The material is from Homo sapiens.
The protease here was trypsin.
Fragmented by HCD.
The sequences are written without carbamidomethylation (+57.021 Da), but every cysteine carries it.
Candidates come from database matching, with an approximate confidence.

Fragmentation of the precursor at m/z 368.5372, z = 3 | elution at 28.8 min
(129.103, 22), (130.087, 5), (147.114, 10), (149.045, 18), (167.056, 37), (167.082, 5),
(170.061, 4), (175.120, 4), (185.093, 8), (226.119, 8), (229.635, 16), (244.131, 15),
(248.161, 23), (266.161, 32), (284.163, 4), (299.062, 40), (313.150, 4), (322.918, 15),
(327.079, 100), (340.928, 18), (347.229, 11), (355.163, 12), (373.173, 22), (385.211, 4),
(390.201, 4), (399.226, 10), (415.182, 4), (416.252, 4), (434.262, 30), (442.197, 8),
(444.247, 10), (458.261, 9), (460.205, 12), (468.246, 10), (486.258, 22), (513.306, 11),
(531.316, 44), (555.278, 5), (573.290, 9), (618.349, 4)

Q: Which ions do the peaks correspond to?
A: 531.316 is y5, 266.161 is y5^2+, 434.262 is y4, 248.161 is y2, 129.103 is y1-18, 486.258 is b4, 373.173 is b3, 244.131 is b2, 355.163 is b3-18, 513.306 is y5-18, 347.229 is y3, 147.114 is y1, 468.246 is b4-18, 573.290 is b5, 458.261 is a4, 185.093 is int. SP, 226.119 is b2-18, 130.087 is y1-17, 555.278 is b5-18, 167.082 is int. SP-18, 416.252 is y4-18, 284.163 is int. PSV, 618.349 is y6, 385.211 is int. ISPS

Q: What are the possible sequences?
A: DKEISPSVTK (prob. 0.99)

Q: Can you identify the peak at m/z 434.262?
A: The ion at m/z 434.262 is y4, corresponding to the last 4 residues (SVTK), charge 1+.